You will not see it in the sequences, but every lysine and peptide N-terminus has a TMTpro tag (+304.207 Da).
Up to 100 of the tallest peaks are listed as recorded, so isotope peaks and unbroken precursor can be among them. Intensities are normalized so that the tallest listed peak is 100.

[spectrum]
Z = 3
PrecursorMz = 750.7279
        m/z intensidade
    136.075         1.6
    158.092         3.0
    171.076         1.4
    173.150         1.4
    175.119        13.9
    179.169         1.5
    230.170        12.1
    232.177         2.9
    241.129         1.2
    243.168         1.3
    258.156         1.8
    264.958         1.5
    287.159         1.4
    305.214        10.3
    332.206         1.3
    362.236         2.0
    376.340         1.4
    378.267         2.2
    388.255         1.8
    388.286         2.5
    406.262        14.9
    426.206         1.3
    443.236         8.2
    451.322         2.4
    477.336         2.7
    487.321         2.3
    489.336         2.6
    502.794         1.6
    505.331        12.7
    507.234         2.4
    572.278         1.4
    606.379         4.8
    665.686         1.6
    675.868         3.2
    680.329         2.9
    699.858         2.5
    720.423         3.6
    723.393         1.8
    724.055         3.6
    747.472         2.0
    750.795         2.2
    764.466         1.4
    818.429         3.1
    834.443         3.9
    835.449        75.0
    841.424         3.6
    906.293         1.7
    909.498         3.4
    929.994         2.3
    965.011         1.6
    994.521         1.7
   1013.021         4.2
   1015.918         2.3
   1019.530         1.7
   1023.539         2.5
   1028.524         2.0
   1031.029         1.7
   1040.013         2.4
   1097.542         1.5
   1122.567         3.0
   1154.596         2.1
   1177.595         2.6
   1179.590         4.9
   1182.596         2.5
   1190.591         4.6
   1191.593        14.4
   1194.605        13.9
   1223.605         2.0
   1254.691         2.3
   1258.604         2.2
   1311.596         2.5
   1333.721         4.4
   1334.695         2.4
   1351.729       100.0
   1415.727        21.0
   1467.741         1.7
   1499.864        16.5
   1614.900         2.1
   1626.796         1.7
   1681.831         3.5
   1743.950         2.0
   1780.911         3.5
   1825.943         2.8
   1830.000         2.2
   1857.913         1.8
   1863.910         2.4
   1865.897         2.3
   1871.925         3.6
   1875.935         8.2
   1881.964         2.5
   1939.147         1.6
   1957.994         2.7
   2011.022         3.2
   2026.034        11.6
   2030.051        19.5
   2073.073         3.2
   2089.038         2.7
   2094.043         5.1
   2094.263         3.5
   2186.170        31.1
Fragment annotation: 175.119: y1 +R, 507.234: y4 +NAM(ox), 1415.727: y9, 406.262: b1 +T, 505.331: b2 +V, 606.379: b3 +T, 720.423: b4 +N, 835.449: b5 +D, 1019.530: b7 +PS, 1182.596: b8 +Y, 1614.900: b9 +K, 1743.950: b10 +E, 965.011: b12++ +NA, 158.092: y1-NH3, 258.156: y2-CH4SO, 443.236: y4-CH4SO, 572.278: y5-CH4SO, 1351.729: y9-CH4SO, 699.858: y9-NH3++, 1626.796: y11-H2O, 1780.911: y13-CH4SO, 487.321: b2-H2O, 818.429: b5-NH3, 378.267: a1, 477.336: a2, 1154.596: a8, 909.498: int. PSYKE, 1023.539: int. PSYKEN, 136.075: imm Y, 305.214: cleaved tag
Match: TVTNDPSYKENAM(ox)R
ID confidence: 0.99
Alternative assignments: none
Modified residues: oxidation on M13 | Monoisotopic mass: 2249.1607 Da | Error: +0.5 ppm | Share of listed intensity explained: 53% | Bond coverage: 11 of 13 | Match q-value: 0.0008 | Protein: UDP-glucuronosyltransferase (Ugt2b34, Q8K154) | Position in protein: 434-447 | Protein's organism: Mus musculus | Measured neutral mass: 2249.162 Da

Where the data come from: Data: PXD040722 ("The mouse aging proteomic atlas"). The specimen is from Mus musculus. Sample conditions: strain: C57BL/6J; genotype: wild type; mixed in run: ages 6, 15, 24 and 30 months. For digestion, trypsin was used. The mass spectrometer was Orbitrap Fusion Lumos.